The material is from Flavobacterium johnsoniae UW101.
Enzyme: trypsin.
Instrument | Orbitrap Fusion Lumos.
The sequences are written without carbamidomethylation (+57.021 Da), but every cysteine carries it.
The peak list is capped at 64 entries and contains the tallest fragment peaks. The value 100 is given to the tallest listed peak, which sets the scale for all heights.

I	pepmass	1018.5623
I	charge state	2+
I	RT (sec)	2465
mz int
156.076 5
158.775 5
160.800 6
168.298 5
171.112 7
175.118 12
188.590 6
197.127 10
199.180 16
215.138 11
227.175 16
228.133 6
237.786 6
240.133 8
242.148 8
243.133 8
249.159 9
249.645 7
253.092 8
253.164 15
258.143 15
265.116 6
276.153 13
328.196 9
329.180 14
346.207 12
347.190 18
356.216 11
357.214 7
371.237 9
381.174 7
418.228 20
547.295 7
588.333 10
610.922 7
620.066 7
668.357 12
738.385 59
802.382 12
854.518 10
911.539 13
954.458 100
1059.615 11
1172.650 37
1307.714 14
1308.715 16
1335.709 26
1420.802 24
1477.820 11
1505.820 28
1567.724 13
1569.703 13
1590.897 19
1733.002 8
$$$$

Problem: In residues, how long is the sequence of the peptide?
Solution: Peptide length = 18 residues.

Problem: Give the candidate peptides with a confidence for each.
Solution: LRPNLIFGFNYIGIAAEK (prob. 0.99)

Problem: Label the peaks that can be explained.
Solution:
mz,ion
242.148,internal GIA
253.164,b2-17
258.143,y2-18
276.153,y2
329.180,y3-18
347.190,y3
418.228,y4
588.333,y6
668.357,b11(2+)
854.518,b7
911.539,b8
1172.650,b10
1307.714,a11
1308.715,a11 iso1
1335.709,b11
1477.820,a13
1505.820,b13

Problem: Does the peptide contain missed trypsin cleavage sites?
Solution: No, none.